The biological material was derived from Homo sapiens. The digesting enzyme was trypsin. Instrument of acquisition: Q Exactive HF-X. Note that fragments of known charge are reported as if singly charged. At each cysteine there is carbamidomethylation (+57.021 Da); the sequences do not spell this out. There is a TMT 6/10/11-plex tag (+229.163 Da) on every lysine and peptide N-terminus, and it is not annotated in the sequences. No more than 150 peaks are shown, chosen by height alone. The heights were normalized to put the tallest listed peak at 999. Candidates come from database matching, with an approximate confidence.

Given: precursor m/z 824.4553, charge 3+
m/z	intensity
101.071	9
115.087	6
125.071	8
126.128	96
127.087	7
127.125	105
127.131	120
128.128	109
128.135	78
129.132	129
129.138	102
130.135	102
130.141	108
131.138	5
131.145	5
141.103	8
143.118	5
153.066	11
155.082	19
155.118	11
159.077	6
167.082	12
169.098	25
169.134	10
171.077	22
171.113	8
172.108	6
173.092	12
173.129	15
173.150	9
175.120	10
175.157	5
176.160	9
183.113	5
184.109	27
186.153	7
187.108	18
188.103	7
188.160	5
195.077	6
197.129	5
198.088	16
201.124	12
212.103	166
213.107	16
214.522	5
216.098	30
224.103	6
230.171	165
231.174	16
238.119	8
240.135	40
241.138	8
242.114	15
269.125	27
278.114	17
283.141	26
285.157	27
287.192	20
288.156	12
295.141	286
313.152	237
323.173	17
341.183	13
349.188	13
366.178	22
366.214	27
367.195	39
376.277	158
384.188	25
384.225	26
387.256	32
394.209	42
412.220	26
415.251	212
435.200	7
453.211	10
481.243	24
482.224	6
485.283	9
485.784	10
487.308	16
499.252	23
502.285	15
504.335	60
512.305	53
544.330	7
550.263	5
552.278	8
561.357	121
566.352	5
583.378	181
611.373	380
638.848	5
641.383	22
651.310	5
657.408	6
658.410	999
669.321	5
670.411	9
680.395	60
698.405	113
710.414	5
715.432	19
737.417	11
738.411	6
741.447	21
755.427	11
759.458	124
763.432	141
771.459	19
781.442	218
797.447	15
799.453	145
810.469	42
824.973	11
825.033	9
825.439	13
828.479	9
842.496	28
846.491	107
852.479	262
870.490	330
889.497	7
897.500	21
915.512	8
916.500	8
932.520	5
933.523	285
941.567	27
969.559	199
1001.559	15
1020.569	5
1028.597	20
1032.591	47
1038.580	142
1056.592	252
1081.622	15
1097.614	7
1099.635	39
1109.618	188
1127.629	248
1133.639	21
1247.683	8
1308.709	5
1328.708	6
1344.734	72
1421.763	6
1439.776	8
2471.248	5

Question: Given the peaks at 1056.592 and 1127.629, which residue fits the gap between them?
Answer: Observed 71.037, residue mass 71.037, matched to alanine (A).

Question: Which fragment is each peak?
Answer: 376.277: y1+ | 504.335: y2+ | 561.357: y3+ | 658.410: y4+ | 759.458: y5+ | 846.491: y6+ | 933.523: y7+ | 1032.591: y8+ | 1133.639: y9+ | 1247.683: y10+ | 1344.734: y11+ | 287.192: b1+ | 415.251: b2+ | 512.305: b3+ | 611.373: b4+ | 698.405: b5+ | 799.453: b6+ | 870.490: b7+ | 969.559: b8+ | 1056.592: b9+ | 1127.629: b10+ | 1439.776: b13+ | 487.308: y2-NH3+ | 544.330: y3-NH3+ | 641.383: y4-NH3+ | 741.447: y5-H2O+ | 828.479: y6-H2O+ | 915.512: y7-H2O+ | 916.500: y7-NH3+ | 680.395: b5-H2O+ | 781.442: b6-H2O+ | 852.479: b7-H2O+ | 1038.580: b9-H2O+ | 1109.618: b10-H2O+ | 1421.763: b13-H2O+ | 387.256: a2+ | 583.378: a4+ | 670.411: a5+ | 771.459: a6+ | 842.496: a7+ | 941.567: a8+ | 1028.597: a9+ | 1099.635: a10+ | 127.087: internal PG-CO | 141.103: internal AP-CO | 143.118: internal AV-CO | 155.082: internal PG | 159.077: internal SA | 169.098: internal AP | 169.134: internal PV-CO | 171.113: internal AV | 173.092: internal TA | 173.129: internal TV-CO | 183.113: internal TV-H2O | 184.109: internal PN-CO | 187.108: internal VS | 188.103: internal NT-CO | 197.129: internal PV | 198.088: internal NT-H2O | 201.124: internal TV | 212.103: internal PN | 216.098: internal NT | 283.141: internal APN | 288.156: internal VST | 295.141: internal PNT-H2O | 313.152: internal PNT | 384.188: internal APNT | 412.220: internal QPVS | 499.252: internal PNTVS | 101.071: immonium Q | 230.171: tag ion | 126.128: reporter | 127.125: reporter | 127.131: reporter | 128.128: reporter | 128.135: reporter | 129.132: reporter | 129.138: reporter | 130.135: reporter | 130.141: reporter | 131.138: reporter | 131.145: reporter | 213.107: internal PN isotope | 231.174: tag ion isotope

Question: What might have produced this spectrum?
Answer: GQPVSTAVSAPNTVSSTPGQK
Match probability: 99%
Other candidates: none